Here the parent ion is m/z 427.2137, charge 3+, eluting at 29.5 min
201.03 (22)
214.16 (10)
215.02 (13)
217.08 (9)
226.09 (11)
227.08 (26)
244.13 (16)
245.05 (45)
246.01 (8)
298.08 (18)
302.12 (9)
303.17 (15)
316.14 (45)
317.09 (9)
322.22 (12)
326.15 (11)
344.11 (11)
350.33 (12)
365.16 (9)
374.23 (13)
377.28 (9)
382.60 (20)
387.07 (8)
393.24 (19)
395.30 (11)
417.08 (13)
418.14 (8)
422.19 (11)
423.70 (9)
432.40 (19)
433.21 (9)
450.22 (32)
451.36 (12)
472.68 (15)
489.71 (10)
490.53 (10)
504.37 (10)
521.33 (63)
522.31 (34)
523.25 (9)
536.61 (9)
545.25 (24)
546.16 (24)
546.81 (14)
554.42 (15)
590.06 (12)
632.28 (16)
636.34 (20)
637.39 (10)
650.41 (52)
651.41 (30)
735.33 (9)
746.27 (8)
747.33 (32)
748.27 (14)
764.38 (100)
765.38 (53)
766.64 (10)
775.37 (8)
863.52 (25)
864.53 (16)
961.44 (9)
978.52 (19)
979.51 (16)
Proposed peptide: TAEDVNEAFRK
How sure: 99%
Lower-ranked matches: none
Mods: none
Elemental formula: C54H86N16O20
Calculated monoisotopic mass: 1278.6204 Da
Matched intensity: 40%
Backbone bonds with an ion: 9 of 10
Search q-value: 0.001
Fragment annotation: b3 302.12, y2 303.17, y5^2+ 326.15, b4 417.08, y7^2+ 432.40, y3 450.22, y3 isotope 451.36, y8^2+ or b9^2+ 489.71, y4 521.33, y9^2+ 554.42, y10^2+ 590.06, y5 650.41, y6 764.38, y6 isotope 765.38, y7 863.52, y7 isotope 864.53, y8 978.52

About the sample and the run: Source organism: Arabidopsis thaliana. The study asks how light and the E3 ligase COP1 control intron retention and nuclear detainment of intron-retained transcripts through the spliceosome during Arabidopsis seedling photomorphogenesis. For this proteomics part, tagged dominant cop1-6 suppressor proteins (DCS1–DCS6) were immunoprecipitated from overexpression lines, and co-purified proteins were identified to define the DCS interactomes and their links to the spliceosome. The peptides come from proteins digested with trypsin. Peptides were fragmented with HCD and the spectra were recorded on Orbitrap Fusion. Fragment m/z values are accurate only to about 0.5.